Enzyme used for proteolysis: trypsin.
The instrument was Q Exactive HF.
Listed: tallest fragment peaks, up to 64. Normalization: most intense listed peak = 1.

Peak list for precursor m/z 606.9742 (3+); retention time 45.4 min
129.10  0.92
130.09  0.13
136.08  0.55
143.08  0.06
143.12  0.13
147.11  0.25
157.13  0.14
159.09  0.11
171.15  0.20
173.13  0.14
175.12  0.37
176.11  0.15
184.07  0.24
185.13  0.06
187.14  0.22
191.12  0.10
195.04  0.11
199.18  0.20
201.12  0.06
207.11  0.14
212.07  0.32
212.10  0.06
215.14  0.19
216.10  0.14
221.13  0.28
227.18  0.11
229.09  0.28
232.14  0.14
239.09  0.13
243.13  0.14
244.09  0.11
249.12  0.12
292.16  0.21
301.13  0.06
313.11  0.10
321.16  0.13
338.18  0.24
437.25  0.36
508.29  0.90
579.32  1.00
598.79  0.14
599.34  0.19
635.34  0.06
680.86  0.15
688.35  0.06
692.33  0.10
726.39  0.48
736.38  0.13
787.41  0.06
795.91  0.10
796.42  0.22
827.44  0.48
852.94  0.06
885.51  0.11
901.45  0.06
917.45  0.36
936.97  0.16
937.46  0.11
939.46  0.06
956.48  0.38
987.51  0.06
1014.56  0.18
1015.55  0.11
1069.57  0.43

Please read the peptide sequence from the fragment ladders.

Given a precursor m/z of 606.9742 and a charge of 3+, the neutral mass equals 1817.901 Da.

The y series is read from the C-terminus and starts from water plus a proton (19.018):
y1 175.12: +156.10 = R
y2 338.18: +163.06 = Y
y3 437.25: +99.07 = V
y4 508.29: +71.04 = A
y5 579.32: +71.03 = A
y6 726.39: +147.07 = F
y7 827.44: +101.05 = T
y8 956.48: +129.04 = E
y9 1069.57: +113.09 = L/I
Intact peptide (MH+) less the final y ion: 749.34 = a stretch of undetermined residues

Combined: [gap 749.34]LETFAAVYR. These steps give only the mass of each gap. Mass does not tell L from I, so L stands for either.

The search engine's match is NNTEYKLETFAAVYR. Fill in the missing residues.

NNTEYK weighs 749.334, for the gap of 749.34.
Calculated mass 1817.895 Da; observed 1817.901 Da.

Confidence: almost certain, 99%
Fragment ions:
136.08	imm Y
143.08	internal-AA
175.12	y1
212.07	b2-NH3
215.14	internal-LE-CO
216.10	internal-NT
221.13	internal-TF-CO
229.09	b2
243.13	internal-LE
249.12	internal-TF
292.16	internal-YK
313.11	b3-NH3
321.16	y2-NH3
338.18	y2
437.25	y3
508.29	y4
579.32	y5
599.34	y10(2+)
680.86	y11(2+)
726.39	y6
736.38	y12-H2O(2+)
787.41	y13-NH3(2+)
795.91	y13(2+)
827.44	y7
852.94	y14(2+)
939.46	y8-NH3
956.48	y8
1069.57	y9